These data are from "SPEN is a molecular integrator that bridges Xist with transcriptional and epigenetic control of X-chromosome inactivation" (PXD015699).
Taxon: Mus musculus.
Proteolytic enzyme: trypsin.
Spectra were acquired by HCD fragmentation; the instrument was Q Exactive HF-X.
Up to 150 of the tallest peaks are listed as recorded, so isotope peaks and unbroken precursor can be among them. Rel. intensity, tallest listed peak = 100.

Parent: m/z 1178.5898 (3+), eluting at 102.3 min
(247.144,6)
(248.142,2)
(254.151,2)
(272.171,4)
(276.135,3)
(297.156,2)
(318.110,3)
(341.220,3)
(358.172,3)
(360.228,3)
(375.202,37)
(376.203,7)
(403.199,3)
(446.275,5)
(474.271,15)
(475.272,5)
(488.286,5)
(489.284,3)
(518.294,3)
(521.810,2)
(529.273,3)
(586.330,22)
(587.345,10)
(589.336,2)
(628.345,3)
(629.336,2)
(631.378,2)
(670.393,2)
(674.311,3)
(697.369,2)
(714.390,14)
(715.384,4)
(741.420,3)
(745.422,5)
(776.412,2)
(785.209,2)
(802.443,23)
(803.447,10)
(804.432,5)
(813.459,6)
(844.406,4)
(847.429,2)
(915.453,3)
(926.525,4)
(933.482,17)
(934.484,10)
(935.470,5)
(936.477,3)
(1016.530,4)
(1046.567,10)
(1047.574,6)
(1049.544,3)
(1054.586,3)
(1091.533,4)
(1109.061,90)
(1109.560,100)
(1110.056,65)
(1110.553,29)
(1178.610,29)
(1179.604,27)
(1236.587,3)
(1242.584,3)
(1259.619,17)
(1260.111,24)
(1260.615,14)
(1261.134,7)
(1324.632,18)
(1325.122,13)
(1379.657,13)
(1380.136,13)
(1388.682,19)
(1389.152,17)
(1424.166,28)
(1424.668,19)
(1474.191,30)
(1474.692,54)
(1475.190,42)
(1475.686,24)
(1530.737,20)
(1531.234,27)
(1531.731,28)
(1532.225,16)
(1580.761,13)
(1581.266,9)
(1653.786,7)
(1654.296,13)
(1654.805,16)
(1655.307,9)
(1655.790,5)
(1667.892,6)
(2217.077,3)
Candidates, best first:
1. VQFVITAQEWDPNFEEALMENPSLAFVRPR | 90%
Mods: none
Chemical formula: C161H241N41O47S
Share of listed intensity explained: 64%
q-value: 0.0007
Source protein: DNA repair protein XRCC1 (Xrcc1, Q60596)
Observed mass: 3532.748 Da
Fragment annotation: 247.144 -> int(FV), 272.171 -> y2, 276.135 -> int(QF), 358.172 -> b3-NH3, 360.228 -> int(FVI), 375.202 -> b3, 376.203 -> b3 M+1, 446.275 -> a4, 474.271 -> b4, 475.272 -> b4 M+1, 488.286 -> int(QFVI), 521.810 -> y9^2+, 587.345 -> b5, 670.393 -> b6-H2O, 741.420 -> b7-H2O, 1016.530 -> b9, 1109.061 -> y19^2+, 1109.560 -> y19^2+ M+1, 1110.056 -> y19^2+ M+2, 1110.553 -> y19^2+ M+3, 1259.619 -> y21^2+, 1260.111 -> y21^2+ M+1, 1260.615 -> y21^2+ M+2, 1379.657 -> y23-NH3^2+, 1474.191 -> y25^2+, 1474.692 -> y25^2+ M+1, 1475.190 -> y25^2+ M+2, 1475.686 -> y25^2+ M+3, 1530.737 -> y26^2+, 1531.234 -> y26^2+ M+1, 1531.731 -> y26^2+ M+2, 1532.225 -> y26^2+ M+3, 1653.786 -> y28^2+, 1654.296 -> y28^2+ M+1, 1654.805 -> y28^2+ M+2, 1655.307 -> y28^2+ M+3, 2217.077 -> y19